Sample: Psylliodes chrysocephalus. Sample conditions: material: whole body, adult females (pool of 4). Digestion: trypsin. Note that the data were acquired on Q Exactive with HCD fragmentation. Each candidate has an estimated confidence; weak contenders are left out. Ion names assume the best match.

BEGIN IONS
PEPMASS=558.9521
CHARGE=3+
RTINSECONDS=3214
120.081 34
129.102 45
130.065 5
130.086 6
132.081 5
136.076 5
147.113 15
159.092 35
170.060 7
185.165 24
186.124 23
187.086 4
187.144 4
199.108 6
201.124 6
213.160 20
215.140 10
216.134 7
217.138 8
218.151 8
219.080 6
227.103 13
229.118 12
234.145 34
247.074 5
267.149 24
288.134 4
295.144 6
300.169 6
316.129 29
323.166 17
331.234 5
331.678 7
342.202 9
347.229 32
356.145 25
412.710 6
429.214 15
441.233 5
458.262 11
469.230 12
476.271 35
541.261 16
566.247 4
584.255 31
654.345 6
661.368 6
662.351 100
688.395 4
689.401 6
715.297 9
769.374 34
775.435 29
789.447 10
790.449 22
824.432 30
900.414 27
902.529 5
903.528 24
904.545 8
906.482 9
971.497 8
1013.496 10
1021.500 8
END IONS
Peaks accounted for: y1 (147.113), y2 (234.145), y3 (347.229), y4 (476.271), y5 (662.351), y5++ (331.678), y6 (775.435), y7 (906.482), y8 (1021.500), b2 (186.124), b5 (541.261), b6 (654.345), b7 (769.374), b8 (900.414), b9 (1013.496), y1-H2O (129.102), y1-NH3 (130.086), y2-H2O (216.134), y4-H2O (458.262), y5-NH3++ (323.166), internal PE-CO (199.108), internal IS (201.124), internal DM-CO (219.080), internal PE (227.103), internal ID (229.118), internal DM (247.074), internal WE-CO (288.134), internal LW (300.169), internal WE (316.129), internal PEE (356.145), internal LWE (429.214), internal PEEI (469.230), internal PEEID (584.255), internal PEEIDM (715.297), imm. W (159.092)
Potential peptides:
#1 GKPEEIDMLWEISK (confidence 0.99)
Elemental formula: C75H119N17O24S
Monoisotopic mass: 1673.8335 Da
Mass error: +0.6 ppm
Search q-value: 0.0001
Protein match: NADH dehydrogenase [ubiquinone] flavoprotein 1, mitochondrial (PSYICH_LOCUS5949, A0A9P0GCY7)
Neutral mass: 1673.834 Da